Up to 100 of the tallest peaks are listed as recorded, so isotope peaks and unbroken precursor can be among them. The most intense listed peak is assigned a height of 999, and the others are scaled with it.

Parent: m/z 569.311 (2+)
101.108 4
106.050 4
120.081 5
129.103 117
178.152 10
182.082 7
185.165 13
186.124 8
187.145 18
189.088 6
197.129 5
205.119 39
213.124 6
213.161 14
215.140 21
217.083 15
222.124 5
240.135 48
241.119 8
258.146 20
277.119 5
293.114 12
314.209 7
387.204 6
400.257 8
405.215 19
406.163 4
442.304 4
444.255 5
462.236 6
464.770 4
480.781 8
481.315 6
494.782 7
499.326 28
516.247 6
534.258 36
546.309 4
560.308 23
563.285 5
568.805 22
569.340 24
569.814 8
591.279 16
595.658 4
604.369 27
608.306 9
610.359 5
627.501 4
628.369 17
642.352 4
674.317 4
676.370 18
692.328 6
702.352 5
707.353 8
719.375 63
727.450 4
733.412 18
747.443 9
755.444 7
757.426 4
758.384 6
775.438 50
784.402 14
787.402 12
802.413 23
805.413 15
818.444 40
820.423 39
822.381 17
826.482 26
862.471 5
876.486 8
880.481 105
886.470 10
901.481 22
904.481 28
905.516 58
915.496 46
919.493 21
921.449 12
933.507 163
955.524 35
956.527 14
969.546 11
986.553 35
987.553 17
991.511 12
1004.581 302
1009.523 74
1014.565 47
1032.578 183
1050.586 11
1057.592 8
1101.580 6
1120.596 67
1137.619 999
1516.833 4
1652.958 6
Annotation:
mz,ion
106.050,y1
205.119,y2
604.369,y6
733.412,y7
880.481,y8
1009.523,y9
258.146,b2
405.215,b3
534.258,b4
591.279,b5
719.375,b6
820.423,b7
933.507,b8
1032.578,b9
862.471,y8-H2O
991.511,y9-H2O
240.135,b2-H2O
241.119,b2-NH3
387.204,b3-H2O
516.247,b4-H2O
702.352,b6-NH3
802.413,b7-H2O
915.496,b8-H2O
1014.565,b9-H2O
101.108,a1
563.285,a5
905.516,a8
1004.581,a9
560.308,p-H2O++
1137.619,p
314.209,TLV internal
400.257,GKTL internal
406.163,EFE internal
442.304,KTLV internal
462.236,FEGK internal
120.081,immonium F
Call: KEFEGKTLVS
Posterior probability: 99%
Close rivals: none in contention
PTMs: none
Chemical formula: C51H84N12O17
Theoretical neutral mass: 1136.6077 Da
Explained intensity: 71%
Backbone bonds with an ion: 9 of 9
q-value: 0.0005
Precursor neutral mass: 1136.607 Da

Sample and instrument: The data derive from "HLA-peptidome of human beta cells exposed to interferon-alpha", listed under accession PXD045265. Source organism: Homo sapiens. Sample conditions: strain: ECN90 beta-cell line; material: pancreatic beta cells; treatment: interferon-alpha; fraction: odd HPLC fractions pool. The samples were not digested with a protease. Instrument of acquisition: Q Exactive HF.